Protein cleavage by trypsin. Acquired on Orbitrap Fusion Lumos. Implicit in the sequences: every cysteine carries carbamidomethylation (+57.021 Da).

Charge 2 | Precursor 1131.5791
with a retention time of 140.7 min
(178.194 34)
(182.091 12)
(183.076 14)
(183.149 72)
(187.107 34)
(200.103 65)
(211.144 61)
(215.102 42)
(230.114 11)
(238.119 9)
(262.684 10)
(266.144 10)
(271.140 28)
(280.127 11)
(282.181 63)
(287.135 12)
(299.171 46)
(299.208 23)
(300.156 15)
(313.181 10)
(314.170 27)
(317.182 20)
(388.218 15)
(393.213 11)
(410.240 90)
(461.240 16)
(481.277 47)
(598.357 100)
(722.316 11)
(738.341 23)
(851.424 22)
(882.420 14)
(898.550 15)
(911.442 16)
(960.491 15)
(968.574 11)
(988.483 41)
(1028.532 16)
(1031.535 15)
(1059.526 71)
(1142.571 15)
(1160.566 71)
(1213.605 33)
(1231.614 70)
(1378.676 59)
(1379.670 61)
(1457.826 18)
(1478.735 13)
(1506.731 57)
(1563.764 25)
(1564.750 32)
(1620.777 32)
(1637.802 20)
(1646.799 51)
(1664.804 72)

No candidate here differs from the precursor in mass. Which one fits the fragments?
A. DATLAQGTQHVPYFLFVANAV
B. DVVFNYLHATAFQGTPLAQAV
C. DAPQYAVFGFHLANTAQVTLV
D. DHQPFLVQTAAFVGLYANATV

B, which is DVVFNYLHATAFQGTPLAQAV.

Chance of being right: 99%
Peak assignments: 183.15 -> internal PL-CO; 187.11 -> a2; 200.10 -> internal AQ; 211.14 -> internal PL; 215.10 -> b2; 271.14 -> internal AQA; 282.18 -> internal PLA; 287.14 -> internal QGT; 299.17 -> y3-H2O; 300.16 -> y3-NH3; 314.17 -> b3; 317.18 -> y3; 388.22 -> y4; 410.24 -> internal PLAQ; 461.24 -> b4; 481.28 -> internal PLAQA; 598.36 -> y6; 738.34 -> b6; 851.42 -> b7; 960.49 -> a8; 988.48 -> b8; 1028.53 -> b19-H2O(2+); 1031.54 -> y10; 1059.53 -> b9; 1142.57 -> b10-H2O; 1160.57 -> b10; 1213.61 -> b11-H2O; 1231.61 -> b11; 1378.68 -> b12; 1379.67 -> b12 isotope; 1478.74 -> a13; 1506.73 -> b13; 1563.76 -> b14; 1646.80 -> b15-H2O; 1664.80 -> b15